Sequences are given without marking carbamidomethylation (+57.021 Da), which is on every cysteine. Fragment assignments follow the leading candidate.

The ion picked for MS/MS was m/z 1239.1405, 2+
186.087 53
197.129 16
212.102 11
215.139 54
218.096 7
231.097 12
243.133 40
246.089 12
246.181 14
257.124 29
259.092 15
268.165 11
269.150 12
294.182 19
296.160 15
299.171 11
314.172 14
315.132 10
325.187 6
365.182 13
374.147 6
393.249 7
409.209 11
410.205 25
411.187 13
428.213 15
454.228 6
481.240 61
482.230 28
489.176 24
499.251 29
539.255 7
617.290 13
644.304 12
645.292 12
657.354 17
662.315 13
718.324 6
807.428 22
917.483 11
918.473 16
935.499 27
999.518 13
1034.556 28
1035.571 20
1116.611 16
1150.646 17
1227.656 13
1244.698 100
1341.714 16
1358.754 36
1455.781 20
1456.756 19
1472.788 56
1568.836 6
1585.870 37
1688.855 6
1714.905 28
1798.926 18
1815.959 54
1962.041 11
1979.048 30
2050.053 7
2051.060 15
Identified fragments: y2 +VK = 246.18, y3 +F = 393.25, y6 +REE = 807.43, y7 +Q = 935.50, y8 +V = 1034.56, y10 +PI = 1244.70, y11 +N = 1358.75, y12 +N = 1472.79, y13 +L = 1585.87, y14 +E = 1714.91, y15 +T = 1815.96, y16 +Y = 1979.05, y17 +A = 2050.05, b2 +EL = 243.13, b3 +A = 314.17, b4 +N = 428.21, b5 +A = 499.25, b6 +Y = 662.32, y7-H2O = 917.48, y7-NH3 = 918.47, y10-NH3 = 1227.66, y11-NH3 = 1341.71, y13-NH3 = 1568.84, y15-NH3 = 1798.93, b3-H2O = 296.16, b4-H2O = 410.21, b4-NH3 = 411.19, b5-H2O = 481.24, b5-NH3 = 482.23, b6-H2O = 644.30, b6-NH3 = 645.29, a2 = 215.14, int(AN) = 186.09, int(NP) = 212.10, int(TE) = 231.10, int(ANA) = 257.12, int(EE) = 259.09, int(LAN) = 299.17, int(NPI) = 325.19, y17 isotope = 2051.06
Leading candidate: ELANAYTELNNPIVQREEFVK
Estimated probability: 99%
Could also be: nothing close
Modified residues: none
Molecular formula: C110H173N29O36
Monoisotopic mass: 2476.2598 Da
Mass error: +2.7 ppm
Backbone bonds with an ion: 15 of 20
From protein: Lysine--tRNA ligase (LMXM_15_0230, E9AQ24)
Position in protein: 483-503
Observed mass: 2476.266 Da
Order not fixed by the main ion series: E1-L2, P12-I13, R16-E18, V20-K21

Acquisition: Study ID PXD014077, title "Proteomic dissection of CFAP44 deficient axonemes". Organism of origin: Leishmania mexicana MHOM/GT/2001/U1103. The study asks how loss of the axonemal protein CFAP44 changes the protein composition of the Leishmania mexicana flagellar axoneme. Flagellar skeletons were purified from CFAP44 knockout promastigotes and the parental Cas9 T7 line and compared by label-free quantitative proteomics. For digestion, trypsin was used. Acquisition: HCD on Q Exactive.